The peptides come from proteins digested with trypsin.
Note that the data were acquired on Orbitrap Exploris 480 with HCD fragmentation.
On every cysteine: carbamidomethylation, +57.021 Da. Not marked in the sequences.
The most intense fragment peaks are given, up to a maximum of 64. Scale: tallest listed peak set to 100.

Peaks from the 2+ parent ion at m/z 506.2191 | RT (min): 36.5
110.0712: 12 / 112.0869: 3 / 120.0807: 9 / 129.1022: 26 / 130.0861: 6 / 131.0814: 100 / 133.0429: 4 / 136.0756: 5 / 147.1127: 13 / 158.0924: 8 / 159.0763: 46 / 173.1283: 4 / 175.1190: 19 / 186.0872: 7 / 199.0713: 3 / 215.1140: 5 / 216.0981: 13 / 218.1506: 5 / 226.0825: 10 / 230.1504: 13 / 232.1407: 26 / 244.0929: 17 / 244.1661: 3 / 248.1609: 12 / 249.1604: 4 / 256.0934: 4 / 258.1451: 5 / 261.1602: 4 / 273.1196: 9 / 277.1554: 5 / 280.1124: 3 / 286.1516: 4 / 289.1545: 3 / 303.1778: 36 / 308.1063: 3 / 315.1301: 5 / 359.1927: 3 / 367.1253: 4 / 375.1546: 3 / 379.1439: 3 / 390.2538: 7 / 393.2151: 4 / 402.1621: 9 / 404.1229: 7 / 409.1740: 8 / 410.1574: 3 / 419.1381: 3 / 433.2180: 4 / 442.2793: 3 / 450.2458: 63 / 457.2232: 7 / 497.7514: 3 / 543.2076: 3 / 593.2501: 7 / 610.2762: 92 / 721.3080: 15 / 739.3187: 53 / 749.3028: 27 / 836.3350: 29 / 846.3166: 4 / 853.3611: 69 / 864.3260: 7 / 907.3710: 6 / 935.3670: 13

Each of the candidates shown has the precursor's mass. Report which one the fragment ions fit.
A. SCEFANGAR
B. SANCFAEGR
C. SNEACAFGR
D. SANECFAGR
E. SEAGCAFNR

Answer: D

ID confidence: 99%
Marked peaks:
* 112.0869 = immonium R-17
* 120.0807 = immonium F
* 131.0814 = a2
* 133.0429 = immonium C(cam)
* 158.0924 = y1-17
* 159.0763 = b2
* 175.1190 = y1
* 186.0872 = int(AN)
* 215.1140 = y2-17
* 216.0981 = int(NE-28)
* 226.0825 = int(NE-18)
* 232.1407 = y2
* 244.0929 = int(NE)
* 256.0934 = b3-17
* 273.1196 = b3
* 280.1124 = int(CF-28)
* 286.1516 = y3-17
* 303.1778 = y3
* 308.1063 = int(CF)
* 315.1301 = int(ANE)
* 379.1439 = int(CFA)
* 402.1621 = b4
* 404.1229 = int(NEC)
* 433.2180 = y4-17
* 450.2458 = y4
* 593.2501 = y5-17
* 610.2762 = y5
* 721.3080 = y6-18
* 739.3187 = y6
* 836.3350 = y7-17
* 853.3611 = y7
* 907.3710 = y8-17